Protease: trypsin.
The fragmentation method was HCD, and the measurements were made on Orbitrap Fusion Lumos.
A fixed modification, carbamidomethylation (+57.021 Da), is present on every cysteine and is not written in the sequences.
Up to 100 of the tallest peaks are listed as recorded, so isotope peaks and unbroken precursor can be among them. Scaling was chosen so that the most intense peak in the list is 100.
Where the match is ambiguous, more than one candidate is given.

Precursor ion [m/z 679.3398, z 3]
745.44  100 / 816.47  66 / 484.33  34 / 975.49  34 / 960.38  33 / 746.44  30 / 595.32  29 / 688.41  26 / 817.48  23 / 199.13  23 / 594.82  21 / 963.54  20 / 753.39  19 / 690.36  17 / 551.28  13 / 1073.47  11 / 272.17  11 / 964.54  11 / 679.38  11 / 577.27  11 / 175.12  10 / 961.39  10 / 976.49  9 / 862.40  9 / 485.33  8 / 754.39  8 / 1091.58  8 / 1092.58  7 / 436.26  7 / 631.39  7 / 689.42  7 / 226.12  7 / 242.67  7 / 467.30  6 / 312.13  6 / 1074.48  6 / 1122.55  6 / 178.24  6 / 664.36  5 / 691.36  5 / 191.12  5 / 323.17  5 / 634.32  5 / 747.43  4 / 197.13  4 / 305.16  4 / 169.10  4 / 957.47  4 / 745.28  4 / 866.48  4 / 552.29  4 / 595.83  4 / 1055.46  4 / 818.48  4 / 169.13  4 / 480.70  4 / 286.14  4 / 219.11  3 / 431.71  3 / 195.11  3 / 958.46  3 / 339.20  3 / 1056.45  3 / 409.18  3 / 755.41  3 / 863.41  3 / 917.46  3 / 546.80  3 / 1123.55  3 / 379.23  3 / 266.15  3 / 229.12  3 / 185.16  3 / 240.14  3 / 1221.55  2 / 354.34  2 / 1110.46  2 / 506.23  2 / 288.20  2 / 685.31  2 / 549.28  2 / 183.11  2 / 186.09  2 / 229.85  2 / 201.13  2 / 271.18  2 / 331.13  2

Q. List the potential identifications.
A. GGNT[Phospho]PPALGDLFAGGFPVLR (confidence 0.99)

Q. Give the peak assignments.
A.
169.10: int. PA
169.13: int. PV-CO
175.12: y1
186.09: int. AGG
191.12: int. FA-CO
195.11: int. PP
197.13: int. PV
201.13: int. DL-CO
219.11: int. FA
229.12: int. DL
242.67: y4++
266.15: int. PPA
271.18: y2-NH3
286.14: int. LGD
288.20: y2
312.13: b4-H3PO4
339.20: int. PALG
379.23: int. PPAL
409.18: b5-H3PO4
436.26: int. PPALG
467.30: y4-NH3
484.33: y4
485.33: y4 isotope
506.23: b6-H3PO4
551.28: int. PPALGD
552.29: int. PPALGD isotope
577.27: b7-H3PO4
631.39: y5
688.41: y6
689.42: y6 isotope
690.36: b8-H3PO4
691.36: b8-H3PO4 isotope
745.44: y7
746.44: y7 isotope
816.47: y8
817.48: y8 isotope
818.48: y8 2nd isotope
862.40: b10-H3PO4
863.41: b10-H3PO4 isotope
960.38: b10
961.39: b10 isotope
963.54: y9
964.54: y9 isotope
975.49: b11-H3PO4
976.49: b11-H3PO4 isotope
1055.46: b11-H2O
1056.45: b11-H2O isotope
1073.47: b11
1074.48: b11 isotope
1122.55: b12-H3PO4
1123.55: b12-H3PO4 isotope